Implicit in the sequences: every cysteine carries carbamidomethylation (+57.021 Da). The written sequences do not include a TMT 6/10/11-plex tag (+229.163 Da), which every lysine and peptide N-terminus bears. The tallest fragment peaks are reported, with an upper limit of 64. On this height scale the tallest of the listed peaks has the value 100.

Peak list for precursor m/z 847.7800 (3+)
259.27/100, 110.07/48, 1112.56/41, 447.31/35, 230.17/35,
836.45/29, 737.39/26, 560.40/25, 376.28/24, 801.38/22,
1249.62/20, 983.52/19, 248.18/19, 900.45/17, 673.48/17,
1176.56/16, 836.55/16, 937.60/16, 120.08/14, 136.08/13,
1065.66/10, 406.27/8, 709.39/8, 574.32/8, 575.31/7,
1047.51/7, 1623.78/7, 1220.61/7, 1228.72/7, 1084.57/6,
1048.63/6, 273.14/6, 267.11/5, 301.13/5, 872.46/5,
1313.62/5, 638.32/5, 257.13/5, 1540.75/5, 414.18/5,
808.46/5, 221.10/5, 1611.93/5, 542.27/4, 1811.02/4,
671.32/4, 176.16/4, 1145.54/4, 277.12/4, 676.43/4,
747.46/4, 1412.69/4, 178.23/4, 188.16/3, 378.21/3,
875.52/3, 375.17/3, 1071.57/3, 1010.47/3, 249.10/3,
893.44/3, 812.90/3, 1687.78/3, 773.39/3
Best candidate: M[Oxidation]FNYVFEHYQTYLIAK
Reliability: 99%
Modifications: oxidation on M1 | Formula: C116[13C]8H179N23[15N]2O30S | Calculated mass: 2540.3179 Da | Error: +0.1 ppm | Intensity explained: 65% | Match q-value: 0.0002 | From protein: D-alanyl-D-alanine carboxypeptidase DacB (dacB, P35150) | Location: 259-274 | Measured neutral mass: 2540.318 Da
Matched peaks: 110.07 [immonium H], 1112.56 [b7-CH4SO], 447.31 [y2], 230.17 [whole tag], 836.45 [b5-CH4SO], 737.39 [b4-CH4SO], 560.40 [y3], 376.28 [y1], 801.38 [b4], 1249.62 [b8-CH4SO], 983.52 [b6-CH4SO], 900.45 [b5], 673.48 [y4], 1176.56 [b7], 836.55 [y5], 937.60 [y6], 120.08 [immonium F], 136.08 [immonium Y], 1065.66 [y7], 574.32 [b3-CH4SO], 1047.51 [b6], 1228.72 [y8], 1048.63 [y7-NH3], 1313.62 [b8], 638.32 [b3], 1540.75 [b10-CH4SO], 414.18 [internal-FEH], 1412.69 [b9-CH4SO], 378.21 [internal-TYL], 1687.78 [b11-H2O], 773.39 [a4]

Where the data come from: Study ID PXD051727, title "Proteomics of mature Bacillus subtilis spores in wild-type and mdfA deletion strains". Derived from Bacillus subtilis PY79. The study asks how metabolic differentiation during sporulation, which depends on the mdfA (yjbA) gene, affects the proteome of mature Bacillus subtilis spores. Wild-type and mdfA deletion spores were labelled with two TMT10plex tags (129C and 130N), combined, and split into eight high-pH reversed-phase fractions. Conditions of this sample: strain: PY79; material: mature spores; extract: high pH reversed-phase peptide fraction; fraction: 7. The enzyme used for digestion was trypsin. The instrument used was Orbitrap Fusion.